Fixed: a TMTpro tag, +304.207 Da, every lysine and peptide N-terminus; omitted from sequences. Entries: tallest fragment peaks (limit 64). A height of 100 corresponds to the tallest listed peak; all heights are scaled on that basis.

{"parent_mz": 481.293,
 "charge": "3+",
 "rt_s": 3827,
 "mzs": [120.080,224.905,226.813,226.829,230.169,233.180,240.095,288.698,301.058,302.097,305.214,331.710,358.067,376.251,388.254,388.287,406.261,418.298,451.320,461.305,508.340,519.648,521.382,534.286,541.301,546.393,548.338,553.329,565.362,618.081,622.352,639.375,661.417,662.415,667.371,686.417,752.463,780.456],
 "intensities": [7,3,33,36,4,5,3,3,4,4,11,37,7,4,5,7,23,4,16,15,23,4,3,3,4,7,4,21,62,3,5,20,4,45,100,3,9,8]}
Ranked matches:
1. TFNIPGGK (prob. 0.99)
PTMs: only the fixed ones
Bonds covered: 7 of 7
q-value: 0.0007
Fragment ions:
m/z 451.320: y1
m/z 508.340: y2
m/z 565.362: y3
m/z 662.415: y4
m/z 331.710: y4²⁺
m/z 388.254: y5²⁺
m/z 406.261: b1
m/z 553.329: b2
m/z 667.371: b3
m/z 780.456: b4
m/z 548.338: y3-NH3
m/z 639.375: a3
m/z 752.463: a4
m/z 120.080: imm F
m/z 305.214: intact tag

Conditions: Proteins were cut into peptides with trypsin. Data acquired on Orbitrap Fusion Lumos.